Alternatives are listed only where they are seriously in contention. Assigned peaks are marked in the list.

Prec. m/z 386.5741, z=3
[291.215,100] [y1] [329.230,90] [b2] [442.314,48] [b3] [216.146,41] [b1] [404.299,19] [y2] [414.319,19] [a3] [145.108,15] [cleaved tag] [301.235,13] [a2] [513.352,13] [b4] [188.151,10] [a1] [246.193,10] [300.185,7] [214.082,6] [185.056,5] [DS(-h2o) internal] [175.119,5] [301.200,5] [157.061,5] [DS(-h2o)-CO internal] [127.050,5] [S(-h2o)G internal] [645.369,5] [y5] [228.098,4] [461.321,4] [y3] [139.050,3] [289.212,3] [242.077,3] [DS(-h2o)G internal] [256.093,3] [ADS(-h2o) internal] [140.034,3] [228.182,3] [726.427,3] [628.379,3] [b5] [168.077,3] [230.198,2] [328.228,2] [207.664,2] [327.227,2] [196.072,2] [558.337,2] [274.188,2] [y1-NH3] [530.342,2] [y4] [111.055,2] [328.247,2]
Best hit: (itraq4)-ALIADS(-h2o)GLK(itraq4) (high)
Elemental formula: C47[13C]6H92N12[15N]2O14
Calculated monoisotopic mass: 1156.7059 Da
Error: -4.7 ppm
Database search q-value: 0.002
Protein match: Succinate--CoA ligase [ADP-forming] subunit beta, mitochondrial (Sucla2, Q9Z2I9)
Protein's organism: Mus musculus
Residues the ladder does not order: none

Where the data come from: Material from Mus musculus was analysed. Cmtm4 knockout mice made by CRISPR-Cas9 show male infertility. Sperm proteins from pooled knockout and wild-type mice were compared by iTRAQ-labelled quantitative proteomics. Proteolysis: trypsin. Instrument for these spectra: Q Exactive.